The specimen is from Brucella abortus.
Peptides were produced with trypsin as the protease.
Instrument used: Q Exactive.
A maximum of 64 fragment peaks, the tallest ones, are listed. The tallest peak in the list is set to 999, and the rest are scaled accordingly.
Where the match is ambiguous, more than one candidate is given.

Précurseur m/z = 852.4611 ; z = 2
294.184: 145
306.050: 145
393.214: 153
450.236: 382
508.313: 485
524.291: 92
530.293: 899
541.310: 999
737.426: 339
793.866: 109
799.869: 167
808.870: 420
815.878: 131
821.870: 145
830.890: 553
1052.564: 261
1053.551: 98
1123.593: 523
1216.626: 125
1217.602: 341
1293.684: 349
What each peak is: 541.310: y5; 737.426: y7; 1052.564: y10; 1123.593: y11; 1293.684: y13; 524.291: y5-NH3; 393.214: b4-H2O; 450.236: b5-H2O; 294.184: int(PVP)
Peptide call: EPLAGIASNNPVPPATR (prob. 0.90)
PTMs: none
Monoisotopic mass: 1702.9002 Da
Error: +4.3 ppm
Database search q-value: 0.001
Protein match: NAD-dependent epimerase/dehydratase domain-containing protein (BruAb2_0141, Q579U7)
Species: Brucella abortus
Measured neutral mass: 1702.908 Da